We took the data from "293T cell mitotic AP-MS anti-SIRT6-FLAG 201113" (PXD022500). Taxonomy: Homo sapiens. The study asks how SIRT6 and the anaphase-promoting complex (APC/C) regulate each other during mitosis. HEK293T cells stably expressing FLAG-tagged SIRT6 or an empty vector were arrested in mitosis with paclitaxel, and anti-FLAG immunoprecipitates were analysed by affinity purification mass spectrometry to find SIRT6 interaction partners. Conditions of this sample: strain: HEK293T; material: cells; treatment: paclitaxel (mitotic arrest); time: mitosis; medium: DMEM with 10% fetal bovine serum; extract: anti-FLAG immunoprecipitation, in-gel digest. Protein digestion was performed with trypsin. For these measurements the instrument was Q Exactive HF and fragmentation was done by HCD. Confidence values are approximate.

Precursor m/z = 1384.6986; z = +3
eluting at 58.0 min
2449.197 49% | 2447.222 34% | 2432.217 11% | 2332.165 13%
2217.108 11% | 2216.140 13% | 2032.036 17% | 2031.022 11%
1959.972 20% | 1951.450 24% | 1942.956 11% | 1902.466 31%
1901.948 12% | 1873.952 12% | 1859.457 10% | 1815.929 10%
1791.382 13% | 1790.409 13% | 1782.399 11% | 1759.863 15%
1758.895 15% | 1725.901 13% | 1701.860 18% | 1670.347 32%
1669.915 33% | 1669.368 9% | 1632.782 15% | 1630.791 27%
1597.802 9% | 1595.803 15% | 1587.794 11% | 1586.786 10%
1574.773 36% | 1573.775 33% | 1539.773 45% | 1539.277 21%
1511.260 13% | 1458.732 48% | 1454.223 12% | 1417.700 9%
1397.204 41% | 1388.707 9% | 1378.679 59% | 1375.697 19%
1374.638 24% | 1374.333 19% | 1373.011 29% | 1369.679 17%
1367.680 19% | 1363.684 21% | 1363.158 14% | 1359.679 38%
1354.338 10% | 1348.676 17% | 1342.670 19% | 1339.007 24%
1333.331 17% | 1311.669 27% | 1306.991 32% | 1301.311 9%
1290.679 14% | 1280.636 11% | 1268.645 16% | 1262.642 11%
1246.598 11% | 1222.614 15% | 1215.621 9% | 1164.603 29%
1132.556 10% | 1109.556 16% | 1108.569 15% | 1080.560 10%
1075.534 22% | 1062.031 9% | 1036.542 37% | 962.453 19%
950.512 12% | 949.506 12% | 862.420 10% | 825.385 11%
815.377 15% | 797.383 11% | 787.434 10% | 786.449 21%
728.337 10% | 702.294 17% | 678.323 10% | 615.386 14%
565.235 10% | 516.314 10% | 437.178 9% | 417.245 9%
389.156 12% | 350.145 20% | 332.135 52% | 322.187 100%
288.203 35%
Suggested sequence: HPDSHQLFIGNLPHEVDK[Carbamidomethyl]SELKDFFQSYGNVVELR
Confidence in the match: 0.75
Other candidates: something else, 0.25
Measured neutral mass: 4151.074 Da
Assigned peaks:
* 288.20 = y2
* 332.14 = b3-H2O
* 350.15 = b3
* 417.25 = y3
* 437.18 = b4
* 516.31 = y4
* 565.24 = internal PDSHQ
* 615.39 = y5
* 678.32 = internal PDSHQL
* 702.29 = b6
* 786.45 = y7
* 815.38 = b7
* 949.51 = y8
* 950.51 = y8 M+1
* 962.45 = b8
* 1036.54 = y9
* 1075.53 = b9
* 1108.57 = y18²⁺
* 1132.56 = b10
* 1164.60 = y10
* 1215.62 = y20²⁺
* 1246.60 = b11
* 1311.67 = y11
* 1339.01 = y34³⁺
* 1342.67 = b12-NH3
* 1348.68 = y22²⁺
* 1359.68 = b12
* 1378.68 = parent-H2O³⁺
* 1397.20 = y23²⁺
* 1458.73 = y12
* 1539.28 = y26²⁺
* 1539.77 = y26²⁺ M+1
* 1573.78 = y13
* 1574.77 = y13 M+1
* 1595.80 = y27²⁺
* 1669.37 = y28²⁺
* 1701.86 = y14
* 1725.90 = y29²⁺
* 1901.95 = y32²⁺
* 2031.02 = y17
* 2032.04 = y17 M+1
* 2216.14 = y18